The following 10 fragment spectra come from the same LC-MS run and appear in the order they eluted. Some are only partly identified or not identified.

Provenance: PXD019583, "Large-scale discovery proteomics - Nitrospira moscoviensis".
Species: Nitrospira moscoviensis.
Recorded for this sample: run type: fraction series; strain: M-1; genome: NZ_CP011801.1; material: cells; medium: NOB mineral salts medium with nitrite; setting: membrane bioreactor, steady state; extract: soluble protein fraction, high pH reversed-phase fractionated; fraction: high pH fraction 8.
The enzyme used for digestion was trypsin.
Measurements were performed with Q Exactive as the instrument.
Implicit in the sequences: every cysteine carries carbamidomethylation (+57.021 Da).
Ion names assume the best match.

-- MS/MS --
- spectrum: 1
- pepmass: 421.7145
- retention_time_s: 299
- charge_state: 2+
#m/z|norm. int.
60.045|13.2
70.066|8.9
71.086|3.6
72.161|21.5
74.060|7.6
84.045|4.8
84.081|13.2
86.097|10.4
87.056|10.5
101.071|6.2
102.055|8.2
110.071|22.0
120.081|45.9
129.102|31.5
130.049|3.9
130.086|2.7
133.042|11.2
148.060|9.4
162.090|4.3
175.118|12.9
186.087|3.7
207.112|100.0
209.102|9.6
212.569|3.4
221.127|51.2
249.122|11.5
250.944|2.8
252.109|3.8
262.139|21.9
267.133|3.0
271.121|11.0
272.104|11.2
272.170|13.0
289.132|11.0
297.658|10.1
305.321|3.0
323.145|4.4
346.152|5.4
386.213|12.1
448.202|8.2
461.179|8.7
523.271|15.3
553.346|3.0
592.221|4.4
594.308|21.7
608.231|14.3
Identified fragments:
m/z 221.13: a2
m/z 120.08: F immonium
m/z 110.07: H immonium
m/z 262.14: y4(2+)
m/z 594.31: y5
m/z 523.27: y4
m/z 272.17: y2
m/z 175.12: y1
m/z 386.21: y3
m/z 249.12: b2
m/z 87.06: N immonium
m/z 297.66: y5(2+)
m/z 209.10: int AH
m/z 70.07: P immonium
m/z 74.06: a1
m/z 323.15: int AHN
m/z 252.11: int HN
Putative peptide: TFAHNPR
P(correct): 0.98
Calculated monoisotopic mass: 841.4195 Da
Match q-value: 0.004

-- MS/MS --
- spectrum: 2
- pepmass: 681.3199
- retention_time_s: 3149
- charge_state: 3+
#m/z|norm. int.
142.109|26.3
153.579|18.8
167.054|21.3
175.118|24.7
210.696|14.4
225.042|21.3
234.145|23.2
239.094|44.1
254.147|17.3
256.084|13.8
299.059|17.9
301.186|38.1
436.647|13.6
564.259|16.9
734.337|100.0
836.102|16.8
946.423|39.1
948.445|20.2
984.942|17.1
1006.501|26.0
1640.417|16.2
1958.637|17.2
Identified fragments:
m/z 734.34: b6
m/z 946.42: b8
m/z 234.15: y2
m/z 948.45: y10
Putative peptide: LYRGEDPDFTLGGADAESK as its M+1 isotope
P(correct): 0.60
Also possible: something unlisted (confidence 0.40)

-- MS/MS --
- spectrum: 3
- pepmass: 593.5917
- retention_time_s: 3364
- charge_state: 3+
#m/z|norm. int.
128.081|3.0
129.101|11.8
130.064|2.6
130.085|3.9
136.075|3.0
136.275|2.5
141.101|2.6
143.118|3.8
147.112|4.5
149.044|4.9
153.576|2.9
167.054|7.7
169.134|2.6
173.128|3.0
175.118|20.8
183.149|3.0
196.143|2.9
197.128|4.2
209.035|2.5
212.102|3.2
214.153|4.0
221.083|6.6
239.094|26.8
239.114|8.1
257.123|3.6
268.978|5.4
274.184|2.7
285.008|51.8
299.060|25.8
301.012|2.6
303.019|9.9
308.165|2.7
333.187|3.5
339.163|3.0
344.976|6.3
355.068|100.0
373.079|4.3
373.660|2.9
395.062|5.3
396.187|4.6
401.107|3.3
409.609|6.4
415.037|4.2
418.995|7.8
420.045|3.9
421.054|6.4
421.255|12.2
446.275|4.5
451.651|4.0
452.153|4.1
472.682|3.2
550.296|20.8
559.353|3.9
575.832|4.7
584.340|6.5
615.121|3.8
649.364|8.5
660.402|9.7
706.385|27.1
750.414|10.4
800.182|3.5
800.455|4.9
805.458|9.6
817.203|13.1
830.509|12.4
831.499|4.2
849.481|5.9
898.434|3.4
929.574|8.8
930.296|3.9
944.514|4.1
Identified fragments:
m/z 175.12: y1
m/z 550.30: y4
m/z 817.20: b7
m/z 421.26: y3
m/z 750.41: y6
m/z 649.36: y5
m/z 849.48: y7
m/z 420.05: b3
m/z 930.30: b8
m/z 800.18: b7-NH3
m/z 274.18: y2
Putative peptide: NDHPANDIVTVEFVR and an iron(III) ion in place of three protons (+52.911 Da), position not fixed by the fragments
P(correct): 0.90

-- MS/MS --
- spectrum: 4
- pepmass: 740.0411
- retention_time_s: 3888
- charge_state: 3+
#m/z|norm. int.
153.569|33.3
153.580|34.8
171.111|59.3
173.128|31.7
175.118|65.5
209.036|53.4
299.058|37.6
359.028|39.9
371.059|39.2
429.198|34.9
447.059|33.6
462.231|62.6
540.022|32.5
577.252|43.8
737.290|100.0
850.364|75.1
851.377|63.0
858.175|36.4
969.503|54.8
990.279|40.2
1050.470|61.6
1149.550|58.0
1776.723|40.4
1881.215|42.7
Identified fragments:
m/z 737.29: y6
m/z 850.36: y7
m/z 175.12: y1
m/z 462.23: y4
m/z 1050.47: y9
m/z 171.11: b2
m/z 1149.55: y10
m/z 969.50: b10
m/z 577.25: y5
m/z 429.20: b4
Putative peptide: VAEELGAGKNVVTVLCDTGER as its M+1 isotope
P(correct): 0.99
Calculated monoisotopic mass: 2216.1107 Da
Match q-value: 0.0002

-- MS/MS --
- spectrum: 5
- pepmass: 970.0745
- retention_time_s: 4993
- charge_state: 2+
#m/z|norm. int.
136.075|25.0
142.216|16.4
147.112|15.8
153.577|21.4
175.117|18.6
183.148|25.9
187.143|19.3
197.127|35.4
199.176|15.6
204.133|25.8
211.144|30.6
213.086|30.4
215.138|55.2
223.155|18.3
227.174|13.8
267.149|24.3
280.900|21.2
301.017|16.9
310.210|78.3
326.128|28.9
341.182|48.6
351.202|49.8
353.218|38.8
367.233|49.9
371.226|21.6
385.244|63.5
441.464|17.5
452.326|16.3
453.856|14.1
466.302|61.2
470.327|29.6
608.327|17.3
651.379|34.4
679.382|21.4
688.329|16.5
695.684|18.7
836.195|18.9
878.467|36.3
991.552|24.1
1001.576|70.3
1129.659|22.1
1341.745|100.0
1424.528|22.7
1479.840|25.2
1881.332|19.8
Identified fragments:
m/z 1341.75: y13
m/z 310.21: b3-H2O
m/z 1001.58: y10
m/z 385.24: int TIIG
m/z 215.14: b2
m/z 367.23: int IGVP
m/z 351.20: y3
m/z 341.18: int PDK
m/z 197.13: b2-H2O
m/z 204.13: y2
m/z 1479.84: y15-H2O
m/z 1129.66: y11
m/z 187.14: a2
m/z 147.11: y1
Putative peptide: ITIIGVPDKPGIAAQIFGK as its M+1 isotope
P(correct): 0.90
Calculated monoisotopic mass: 1937.1350 Da
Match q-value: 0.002

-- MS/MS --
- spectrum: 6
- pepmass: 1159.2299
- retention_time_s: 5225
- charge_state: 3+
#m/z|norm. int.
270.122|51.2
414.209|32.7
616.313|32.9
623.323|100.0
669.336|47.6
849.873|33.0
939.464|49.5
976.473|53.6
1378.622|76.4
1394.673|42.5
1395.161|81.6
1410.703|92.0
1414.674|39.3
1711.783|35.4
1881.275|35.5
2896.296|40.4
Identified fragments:
m/z 623.32: y6
m/z 1410.70: y13
m/z 939.46: y9
m/z 669.34: b7-H2O
m/z 1394.67: y27(2+)
m/z 1711.78: y16
m/z 414.21: b4
Putative peptide: AGVWTATPWSGAGLAVHTGEDPFNITTNPNAHGK as its M+1 isotope
P(correct): 0.60
Also possible: something unlisted (confidence 0.40)

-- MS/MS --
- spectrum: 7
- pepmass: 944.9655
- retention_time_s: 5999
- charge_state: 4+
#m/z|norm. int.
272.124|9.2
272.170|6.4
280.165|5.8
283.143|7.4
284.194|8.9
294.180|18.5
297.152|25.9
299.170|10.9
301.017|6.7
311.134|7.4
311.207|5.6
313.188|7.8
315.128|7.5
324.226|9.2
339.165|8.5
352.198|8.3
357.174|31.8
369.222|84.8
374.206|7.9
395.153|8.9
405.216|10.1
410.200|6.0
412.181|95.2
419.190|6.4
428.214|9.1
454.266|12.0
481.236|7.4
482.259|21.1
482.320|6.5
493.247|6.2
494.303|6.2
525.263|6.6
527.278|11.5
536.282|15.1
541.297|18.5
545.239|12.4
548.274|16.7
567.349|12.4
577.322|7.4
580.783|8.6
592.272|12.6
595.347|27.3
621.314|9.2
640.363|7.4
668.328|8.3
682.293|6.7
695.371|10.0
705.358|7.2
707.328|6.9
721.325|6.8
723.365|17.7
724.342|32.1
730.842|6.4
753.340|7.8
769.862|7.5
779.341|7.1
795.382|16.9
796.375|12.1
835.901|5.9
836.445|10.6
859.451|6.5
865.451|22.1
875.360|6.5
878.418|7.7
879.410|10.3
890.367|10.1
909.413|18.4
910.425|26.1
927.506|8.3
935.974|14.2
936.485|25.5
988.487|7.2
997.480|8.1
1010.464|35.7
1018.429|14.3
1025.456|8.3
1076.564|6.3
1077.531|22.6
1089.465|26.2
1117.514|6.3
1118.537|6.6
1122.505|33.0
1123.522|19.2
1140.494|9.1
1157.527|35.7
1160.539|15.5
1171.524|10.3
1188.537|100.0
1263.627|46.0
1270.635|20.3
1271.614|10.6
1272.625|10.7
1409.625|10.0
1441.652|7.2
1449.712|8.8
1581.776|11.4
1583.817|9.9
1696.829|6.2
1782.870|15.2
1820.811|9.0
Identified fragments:
m/z 1188.54: b10
m/z 412.18: a3
m/z 1010.46: y9
m/z 1157.53: y10
m/z 724.34: y6
m/z 1089.47: b9
m/z 297.15: int PQA
m/z 482.26: int PSSPL
m/z 1270.64: y11
m/z 294.18: y2
m/z 909.41: y8
m/z 795.38: y7
m/z 1160.54: a10
m/z 1782.87: b16
m/z 536.28: y4
m/z 1018.43: b8
m/z 545.24: b9(2+)
m/z 1581.78: y14
m/z 299.17: int QAV
m/z 1171.52: b10-NH3
m/z 890.37: b7
m/z 405.22: y3-NH3
m/z 324.23: int PLI
m/z 272.12: int PSS
m/z 1140.49: y10-NH3
m/z 769.86: b14-H2O(2+)
m/z 315.13: int QAD
m/z 311.13: b2
m/z 283.14: a2
m/z 988.49: y18-NH3(2+)
m/z 1441.65: b13-H2O
m/z 707.33: y6-NH3
m/z 721.33: b13-H2O(2+)
m/z 1696.83: y15
Putative peptide: YFEQQGHQAVPSSPLIPQADPTLLFTNAGMNQFK as its M+2 isotope
P(correct): 0.70
Also possible: YFEQQGHQAVPSSPLIPQ(deam)ADPTLLFTNAGMNQFK as its M+1 isotope (confidence 0.15)

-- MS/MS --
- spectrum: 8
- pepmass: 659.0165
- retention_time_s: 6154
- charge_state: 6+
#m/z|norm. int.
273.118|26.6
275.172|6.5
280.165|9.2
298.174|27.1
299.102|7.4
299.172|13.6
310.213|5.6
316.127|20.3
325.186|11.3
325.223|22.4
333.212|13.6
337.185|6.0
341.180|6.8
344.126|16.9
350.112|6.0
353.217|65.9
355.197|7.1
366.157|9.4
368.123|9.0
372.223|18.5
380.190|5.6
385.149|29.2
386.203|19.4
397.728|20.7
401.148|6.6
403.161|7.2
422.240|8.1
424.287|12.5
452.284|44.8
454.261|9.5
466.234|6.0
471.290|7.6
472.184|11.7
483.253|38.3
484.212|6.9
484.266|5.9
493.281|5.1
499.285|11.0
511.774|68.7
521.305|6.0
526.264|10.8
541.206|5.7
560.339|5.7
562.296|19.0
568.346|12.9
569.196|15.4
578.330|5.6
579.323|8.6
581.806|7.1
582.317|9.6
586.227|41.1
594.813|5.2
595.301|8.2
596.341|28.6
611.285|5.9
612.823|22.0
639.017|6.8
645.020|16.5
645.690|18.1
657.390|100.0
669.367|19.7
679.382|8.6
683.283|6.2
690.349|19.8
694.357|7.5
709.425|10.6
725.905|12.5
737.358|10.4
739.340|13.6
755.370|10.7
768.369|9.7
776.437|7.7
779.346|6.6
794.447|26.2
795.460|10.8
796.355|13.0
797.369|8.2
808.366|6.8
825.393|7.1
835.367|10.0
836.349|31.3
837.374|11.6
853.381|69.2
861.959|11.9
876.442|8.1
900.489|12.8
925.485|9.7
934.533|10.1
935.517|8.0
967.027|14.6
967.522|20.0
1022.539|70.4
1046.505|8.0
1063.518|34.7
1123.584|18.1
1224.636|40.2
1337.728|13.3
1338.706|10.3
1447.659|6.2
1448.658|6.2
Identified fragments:
m/z 657.39: y6
m/z 1022.54: y9
m/z 853.38: b9
m/z 511.77: y9(2+)
m/z 353.22: int VPGV
m/z 452.28: int PGVVV
m/z 586.23: int PMDGAN
m/z 1224.64: y11
m/z 483.25: int PLSGQ
m/z 1063.52: b11
m/z 836.35: b9-NH3
m/z 385.15: int WES-H2O
m/z 596.34: int PLSGQL
m/z 298.17: int PLS
m/z 273.12: int SGQ
m/z 794.45: y7
m/z 612.82: y11(2+)
m/z 397.73: y7(2+)
m/z 316.13: int WE
m/z 967.52: y18(2+) isotope
m/z 669.37: y12(2+)
m/z 386.20: int LSGQ
m/z 562.30: y10(2+)
m/z 1123.58: y10
m/z 344.13: int PMD
m/z 645.02: y18(3+)
m/z 967.03: y18(2+)
m/z 333.21: y3
m/z 739.34: b8
m/z 299.17: int GQL
m/z 1337.73: y12
m/z 900.49: y26(3+)
m/z 725.91: y13(2+)
m/z 861.96: y16(2+)
m/z 472.18: int PMDGA
m/z 325.19: int NPI
m/z 526.26: int PIWE
m/z 835.37: b9-H2O
m/z 925.49: y8
m/z 366.16: int PMH
m/z 280.17: int PLS-H2O
m/z 776.44: y7-H2O
m/z 403.16: int WES
m/z 825.39: a9
m/z 355.20: int PLSG
m/z 341.18: int SVPG
m/z 401.15: int PMDG
m/z 1448.66: b14-NH3
m/z 1447.66: b14-H2O
m/z 484.27: y13(3+)
m/z 611.29: b6
m/z 560.34: y5
m/z 310.21: int VPL
Putative peptide: GPIPMDGANPIWESVPGVVVPLSGQLITTPMHPNISVK as its M+1 isotope
P(correct): 0.90
Calculated monoisotopic mass: 3947.0689 Da
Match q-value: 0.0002

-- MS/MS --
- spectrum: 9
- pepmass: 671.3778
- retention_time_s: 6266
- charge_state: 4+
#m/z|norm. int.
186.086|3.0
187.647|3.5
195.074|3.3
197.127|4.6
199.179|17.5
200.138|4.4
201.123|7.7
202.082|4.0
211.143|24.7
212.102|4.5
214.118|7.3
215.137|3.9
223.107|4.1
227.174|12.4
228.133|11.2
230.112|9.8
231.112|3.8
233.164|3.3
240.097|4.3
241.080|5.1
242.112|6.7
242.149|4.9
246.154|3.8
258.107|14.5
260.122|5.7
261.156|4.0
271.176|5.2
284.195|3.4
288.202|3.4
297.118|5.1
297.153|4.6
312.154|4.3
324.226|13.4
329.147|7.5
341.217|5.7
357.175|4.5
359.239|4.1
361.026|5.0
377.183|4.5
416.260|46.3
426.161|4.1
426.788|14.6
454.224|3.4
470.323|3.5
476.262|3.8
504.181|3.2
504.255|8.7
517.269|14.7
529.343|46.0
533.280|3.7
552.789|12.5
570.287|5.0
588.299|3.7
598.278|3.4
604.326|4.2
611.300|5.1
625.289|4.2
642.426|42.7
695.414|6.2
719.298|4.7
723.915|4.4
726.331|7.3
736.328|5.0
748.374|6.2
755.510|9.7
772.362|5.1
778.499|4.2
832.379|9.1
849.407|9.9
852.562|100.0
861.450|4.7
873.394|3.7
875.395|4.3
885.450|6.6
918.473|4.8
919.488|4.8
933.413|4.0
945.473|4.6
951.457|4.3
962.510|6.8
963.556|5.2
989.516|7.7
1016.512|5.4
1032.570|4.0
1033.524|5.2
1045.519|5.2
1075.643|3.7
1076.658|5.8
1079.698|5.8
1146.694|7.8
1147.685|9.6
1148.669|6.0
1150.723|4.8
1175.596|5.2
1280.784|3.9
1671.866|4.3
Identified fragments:
m/z 852.56: y8
m/z 416.26: y4
m/z 529.34: y5
m/z 642.43: y6
m/z 211.14: int IP
m/z 199.18: a2
m/z 426.79: y8(2+)
m/z 258.11: int QE
m/z 324.23: int IPL
m/z 227.17: b2
m/z 228.13: int IN
m/z 849.41: b8
m/z 230.11: int QE-CO
m/z 755.51: y7
m/z 832.38: b8-NH3
m/z 329.15: int QEA
m/z 214.12: int AAA
m/z 695.41: y14-H2O(2+)
m/z 1079.70: y11
m/z 341.22: b3
m/z 1175.60: b12
m/z 1033.52: b10
m/z 242.15: int GIA
m/z 1150.72: y12
m/z 945.47: b9-NH3
m/z 357.18: int VQE
m/z 200.14: int IN-CO
m/z 240.10: int QE-H2O
m/z 359.24: y3
m/z 202.08: int NS
m/z 246.15: y2
m/z 284.20: int LLG
m/z 186.09: int AGG
Putative peptide: IINSNSYGIAAAVQEAGGIPLLLGIAR as its M+1 isotope
P(correct): 0.99
Calculated monoisotopic mass: 2680.4912 Da
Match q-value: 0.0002

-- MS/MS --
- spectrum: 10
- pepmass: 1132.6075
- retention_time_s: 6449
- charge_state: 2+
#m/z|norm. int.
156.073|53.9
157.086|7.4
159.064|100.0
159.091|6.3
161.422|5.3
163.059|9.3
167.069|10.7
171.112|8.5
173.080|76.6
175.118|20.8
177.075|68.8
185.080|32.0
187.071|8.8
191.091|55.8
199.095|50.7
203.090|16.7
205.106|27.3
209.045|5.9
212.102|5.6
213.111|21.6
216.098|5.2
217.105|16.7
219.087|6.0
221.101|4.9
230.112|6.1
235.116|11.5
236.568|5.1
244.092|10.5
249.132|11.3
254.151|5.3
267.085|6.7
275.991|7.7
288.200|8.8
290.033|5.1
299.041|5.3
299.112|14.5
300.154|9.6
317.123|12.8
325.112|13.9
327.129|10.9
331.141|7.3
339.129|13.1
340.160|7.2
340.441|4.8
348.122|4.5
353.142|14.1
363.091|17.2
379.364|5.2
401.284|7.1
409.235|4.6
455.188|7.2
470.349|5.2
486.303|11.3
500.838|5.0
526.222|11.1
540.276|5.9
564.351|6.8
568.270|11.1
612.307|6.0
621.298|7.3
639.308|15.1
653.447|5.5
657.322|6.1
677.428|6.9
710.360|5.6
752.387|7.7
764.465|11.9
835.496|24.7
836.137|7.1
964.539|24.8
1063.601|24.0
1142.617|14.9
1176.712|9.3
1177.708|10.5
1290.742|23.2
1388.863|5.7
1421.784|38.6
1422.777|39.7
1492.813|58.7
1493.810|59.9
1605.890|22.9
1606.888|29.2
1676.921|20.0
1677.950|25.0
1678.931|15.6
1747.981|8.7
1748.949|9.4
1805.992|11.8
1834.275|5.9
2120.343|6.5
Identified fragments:
m/z 1493.81: y13 isotope
m/z 1492.81: y13
m/z 1422.78: y12 isotope
m/z 1421.78: y12
m/z 1606.89: y14 isotope
m/z 964.54: y8
m/z 835.50: y7
m/z 1063.60: y9
m/z 1290.74: y11
m/z 1605.89: y14
m/z 175.12: y1
m/z 1676.92: y15
m/z 639.31: b8-H2O
m/z 764.47: y6
m/z 568.27: b7-H2O
m/z 244.09: int GEG
m/z 1177.71: y10 isotope
m/z 300.15: b3
m/z 1176.71: y10
m/z 288.20: y2
m/z 1747.98: y16
m/z 171.11: b2
m/z 752.39: b9-H2O
m/z 401.28: y3
m/z 677.43: y5
m/z 564.35: y4
m/z 657.32: b8
m/z 230.11: int TGA
m/z 212.10: int TGA-H2O
m/z 216.10: int GTG
Putative peptide: LGEGTGAALAMNLVEASLYILR as its M+2 isotope
P(correct): 0.99
Calculated monoisotopic mass: 2261.2090 Da
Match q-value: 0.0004